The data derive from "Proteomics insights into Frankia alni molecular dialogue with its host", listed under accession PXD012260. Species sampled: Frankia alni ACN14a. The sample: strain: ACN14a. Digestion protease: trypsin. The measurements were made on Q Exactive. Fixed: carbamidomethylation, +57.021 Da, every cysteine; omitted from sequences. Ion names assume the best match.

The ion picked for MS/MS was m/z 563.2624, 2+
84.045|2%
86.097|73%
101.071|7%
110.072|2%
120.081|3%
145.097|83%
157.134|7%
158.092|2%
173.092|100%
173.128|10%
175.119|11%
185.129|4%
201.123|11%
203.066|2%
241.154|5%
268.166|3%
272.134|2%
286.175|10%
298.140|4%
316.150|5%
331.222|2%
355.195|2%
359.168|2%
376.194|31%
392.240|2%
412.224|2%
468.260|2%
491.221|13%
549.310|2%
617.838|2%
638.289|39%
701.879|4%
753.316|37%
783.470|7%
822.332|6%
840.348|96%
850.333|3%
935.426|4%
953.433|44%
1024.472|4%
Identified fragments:
y(1) 175.12
y(3) 376.19
y(4) 491.22
y(5) 638.29
y(6) 753.32
y(7) 840.35
y(8) 953.43
y(9) 1024.47
b(2) 173.09
b(3) 286.18
y(1)-NH3 158.09
y(2)-NH3 272.13
y(3)-NH3 359.17
y(7)-H2O 822.33
y(8)-H2O 935.43
b(3)-H2O 268.17
b(4)-H2O 355.20
a(2) 145.10
int(AL-CO) 157.13
int(LS-CO) 173.13
int(AL) 185.13
int(LS) 201.12
int(SD) 203.07
int(LSD-H2O) 298.14
int(LSD) 316.15
imm L/I 86.10
imm F 120.08
Assignment: TALSDFDSNR
Confidence: very strong
Precursor mass error: +0.4 ppm; Backbone bonds with an ion: 8 of 9; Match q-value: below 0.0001; Protein match: DNA gyrase subunit A (gyrA, Q0RUP1); Location: 632-641; Species: Frankia alni; Order not fixed by the main ion series: S8-N9